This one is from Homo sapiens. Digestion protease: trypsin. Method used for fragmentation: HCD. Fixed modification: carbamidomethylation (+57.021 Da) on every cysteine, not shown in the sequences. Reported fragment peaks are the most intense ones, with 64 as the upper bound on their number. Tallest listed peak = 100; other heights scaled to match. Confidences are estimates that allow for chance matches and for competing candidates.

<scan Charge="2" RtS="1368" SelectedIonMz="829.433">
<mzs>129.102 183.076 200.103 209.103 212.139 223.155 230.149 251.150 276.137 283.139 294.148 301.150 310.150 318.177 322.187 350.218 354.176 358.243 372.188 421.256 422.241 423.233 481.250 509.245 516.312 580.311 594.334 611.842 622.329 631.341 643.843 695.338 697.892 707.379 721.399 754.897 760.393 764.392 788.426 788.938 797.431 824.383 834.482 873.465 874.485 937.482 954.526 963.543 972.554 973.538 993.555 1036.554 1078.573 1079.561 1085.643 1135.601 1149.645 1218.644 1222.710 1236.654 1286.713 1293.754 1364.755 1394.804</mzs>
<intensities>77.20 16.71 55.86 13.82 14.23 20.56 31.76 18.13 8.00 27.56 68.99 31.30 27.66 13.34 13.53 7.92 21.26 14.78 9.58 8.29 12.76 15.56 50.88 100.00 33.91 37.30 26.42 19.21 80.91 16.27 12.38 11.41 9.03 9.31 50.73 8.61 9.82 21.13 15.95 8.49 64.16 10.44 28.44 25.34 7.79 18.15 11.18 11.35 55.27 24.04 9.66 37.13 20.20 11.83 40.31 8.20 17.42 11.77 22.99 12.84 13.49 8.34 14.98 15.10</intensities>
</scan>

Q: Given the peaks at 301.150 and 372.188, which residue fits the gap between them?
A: Gap 71.038: alanine (A), residue mass 71.037.

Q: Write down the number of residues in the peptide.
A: The peptide is 15 residues long.

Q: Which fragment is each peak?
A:
| m/z | ion |
|---|---|
| 129.10 | y1-H2O |
| 183.08 | b2-NH3 |
| 200.10 | b2 |
| 209.10 | int AH |
| 223.16 | int HI-CO |
| 230.15 | y2-CH4SO |
| 251.15 | int HI |
| 276.14 | y2-H2O |
| 283.14 | b3-H2O |
| 294.15 | y2 |
| 301.15 | b3 |
| 310.15 | int TAH |
| 322.19 | int AHI |
| 350.22 | int HIV |
| 354.18 | b4-H2O |
| 358.24 | y3-CH4SO |
| 372.19 | b4 |
| 421.26 | int AHIV |
| 422.24 | y3 |
| 423.23 | int TAHI |
| 481.25 | a5 |
| 509.25 | b5 |
| 516.31 | y5-CH4SO |
| 580.31 | y5 |
| 594.33 | a6 |
| 611.84 | y11-CH4SO(2+) |
| 622.33 | b6 |
| 631.34 | y6-CH4SO |
| 643.84 | y11(2+) |
| 695.34 | y6 |
| 721.40 | b7 |
| 797.43 | prec-CH4SO(2+) |
| 824.38 | y7 |
| 834.48 | b8 |
| 873.47 | y8-CH4SO |

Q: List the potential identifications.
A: {"AQTAHIVLEDGTKM[Oxidation]K": 0.99}

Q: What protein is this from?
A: Carbamoyl-phosphate synthase [ammonia], mitochondrial (CPS1, P31327), residues 43 to 57.

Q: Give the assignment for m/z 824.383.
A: Peak m/z 824.383 -> y7: the last 7 residues (EDGTKMK), charge 1+.

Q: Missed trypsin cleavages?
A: Total missed: 1 (after K13).

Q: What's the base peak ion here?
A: mz=509.245; ion=b5; description=the first 5 residues (AQTAH), charge 1+